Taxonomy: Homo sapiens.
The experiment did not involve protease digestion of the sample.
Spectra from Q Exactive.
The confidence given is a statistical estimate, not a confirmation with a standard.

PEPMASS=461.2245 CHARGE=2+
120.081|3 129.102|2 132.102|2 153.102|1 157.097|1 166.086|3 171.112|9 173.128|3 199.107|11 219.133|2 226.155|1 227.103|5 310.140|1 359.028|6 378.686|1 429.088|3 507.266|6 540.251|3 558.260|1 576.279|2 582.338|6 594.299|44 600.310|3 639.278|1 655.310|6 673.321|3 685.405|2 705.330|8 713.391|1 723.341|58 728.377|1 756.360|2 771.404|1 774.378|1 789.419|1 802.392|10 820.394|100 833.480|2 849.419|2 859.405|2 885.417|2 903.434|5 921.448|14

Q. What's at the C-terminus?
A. Phenylalanine, F.

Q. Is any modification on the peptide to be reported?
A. Modifications to report: none.

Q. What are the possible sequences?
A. TPESGRGAF - confident, 99%

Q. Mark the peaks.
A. 120.08 is imm(F); 166.09 is y1; 171.11 is a2; 199.11 is b2; 227.10 is int. PE; 310.14 is b3-18; 378.69 is b8(2+); 507.27 is y5; 594.30 is y6; 705.33 is y7-18; 723.34 is y7; 756.36 is b8; 820.39 is y8; 921.45 is precursor

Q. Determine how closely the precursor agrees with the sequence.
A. The theoretical m/z is 461.2249, which gives an error of -0.8 ppm.

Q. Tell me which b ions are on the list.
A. b2 and b8.

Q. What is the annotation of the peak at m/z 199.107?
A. The ion b2 gives the peak at m/z 199.107; it corresponds to the first 2 residues (TP), charge 1+.

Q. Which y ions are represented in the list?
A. y1, y5, y6, y7 and y8.